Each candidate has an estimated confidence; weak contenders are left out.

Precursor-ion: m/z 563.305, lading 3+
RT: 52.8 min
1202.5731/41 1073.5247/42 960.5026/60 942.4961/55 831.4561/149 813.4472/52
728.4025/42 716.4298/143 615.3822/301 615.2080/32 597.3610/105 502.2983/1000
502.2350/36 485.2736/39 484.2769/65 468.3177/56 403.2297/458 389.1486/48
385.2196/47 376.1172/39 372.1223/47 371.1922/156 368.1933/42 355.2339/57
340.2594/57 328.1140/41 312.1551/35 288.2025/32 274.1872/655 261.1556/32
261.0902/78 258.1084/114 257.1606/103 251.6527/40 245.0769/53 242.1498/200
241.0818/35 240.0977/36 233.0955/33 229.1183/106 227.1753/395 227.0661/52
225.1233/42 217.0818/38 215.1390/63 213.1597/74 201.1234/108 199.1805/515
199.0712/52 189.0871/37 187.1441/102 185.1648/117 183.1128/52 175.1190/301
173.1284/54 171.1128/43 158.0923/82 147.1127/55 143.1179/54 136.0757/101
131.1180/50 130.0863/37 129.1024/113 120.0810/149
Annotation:
y1 +R: 175.1190
y2 +V: 274.1872
y3 +E: 403.2297
y4 +V: 502.2983
y4^2: 251.6527
y5 +L: 615.3822
y6 +T: 716.4298
y7 +D: 831.4561
y8 +E: 960.5026
b2 +LI: 227.1753
b3 +I: 340.2594
b4 +Q: 468.3177
b5 +E: 597.3610
b6 +M: 728.4025
b9 +EDT: 1073.5247
y1-NH3: 158.0923
y2-NH3: 257.1606
y3-H2O: 385.2196
y4-NH3: 485.2736
y7-H2O: 813.4472
y8-H2O: 942.4961
y10-H2O: 1202.5731
a2: 199.1805
int(LV-CO): 185.1648
int(TL-CO): 187.1441
int(DT-CO): 189.0871
int(DT-H2O): 199.0712
int(VE-CO): 201.1234
int(LV): 213.1597
int(TL): 215.1390
int(DT): 217.0818
int(ED-H2O): 227.0661
int(VE): 229.1183
int(EM-CO): 233.0955
int(QE-H2O): 240.0977
int(IQ): 242.1498
int(ED): 245.0769
int(QE): 258.1084
int(EM): 261.0902
int(IIQ): 355.2339
int(IQE): 371.1922
int(MED): 376.1172
int(QEM): 389.1486
int(IIQE): 484.2769
int(IQEM): 502.2350
Peptide: LIIQEMEDTLVEVR, probability 0.99
Monoisotopic mass: 1686.8862 Da | Backbone bonds with an ion: 12 of 13 | Organism: Aliivibrio salmonicida | Neutral mass: 1686.893 Da | Order not fixed by the main ion series: none

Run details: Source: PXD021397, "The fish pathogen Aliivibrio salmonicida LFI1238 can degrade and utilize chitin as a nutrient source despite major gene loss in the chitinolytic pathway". Origin (species): Aliivibrio salmonicida LFI1238. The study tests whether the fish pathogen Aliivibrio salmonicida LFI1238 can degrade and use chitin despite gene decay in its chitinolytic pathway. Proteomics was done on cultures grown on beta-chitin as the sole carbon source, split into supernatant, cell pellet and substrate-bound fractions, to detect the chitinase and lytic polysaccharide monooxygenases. Sample details: strain: LFI1238; medium: minimal medium with 1% beta-chitin as sole carbon source; time: mid-exponential phase. Enzyme used for proteolysis: trypsin. These are HCD spectra acquired on Q Exactive.